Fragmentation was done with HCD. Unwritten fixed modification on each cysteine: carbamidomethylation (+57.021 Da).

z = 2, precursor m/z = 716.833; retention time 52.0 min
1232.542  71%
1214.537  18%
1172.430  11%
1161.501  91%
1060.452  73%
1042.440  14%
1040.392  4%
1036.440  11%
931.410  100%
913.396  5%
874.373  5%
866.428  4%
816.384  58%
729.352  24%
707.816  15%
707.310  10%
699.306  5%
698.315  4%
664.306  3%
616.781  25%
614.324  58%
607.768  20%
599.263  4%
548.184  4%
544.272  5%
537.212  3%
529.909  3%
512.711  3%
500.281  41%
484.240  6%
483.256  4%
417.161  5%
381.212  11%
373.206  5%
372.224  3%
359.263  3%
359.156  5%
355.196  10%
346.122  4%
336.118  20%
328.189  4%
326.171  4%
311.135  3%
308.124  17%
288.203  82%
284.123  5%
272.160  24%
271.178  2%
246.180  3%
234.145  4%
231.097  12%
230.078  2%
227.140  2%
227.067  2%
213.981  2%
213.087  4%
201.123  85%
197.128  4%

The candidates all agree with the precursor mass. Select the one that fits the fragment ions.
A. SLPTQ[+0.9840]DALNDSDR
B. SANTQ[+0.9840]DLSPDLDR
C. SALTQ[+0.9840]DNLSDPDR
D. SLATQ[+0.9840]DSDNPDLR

It is D, SLATQ[+0.9840]DSDNPDLR. Tally of matched b and y ions: 3 for A, 0 for B, 6 for C and 12 for D.

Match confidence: 0.99
Fragment annotation: 931.41 y8; 1161.50 y10; 201.12 b2; 288.20 y2; 1060.45 y9; 1232.54 y11; 614.32 y5; 816.38 y7; 500.28 y4; 272.16 b3; 729.35 y6; 607.77 y11-H2O++; 1214.54 y11-H2O; 1042.44 y9-H2O; 231.10 TQ[+0.9840] internal; 355.20 b4-H2O; 484.24 b5-H2O; 417.16 ATQ[+0.9840]D internal; 373.21 b4; 913.40 y8-H2O; 599.26 b6-H2O; 346.12 TQ[+0.9840]D internal; 213.09 PD internal; 483.26 y4-NH3; 326.17 PDL internal; 664.31 y12-H2O++; 230.08 DN internal; 271.18 y2-NH3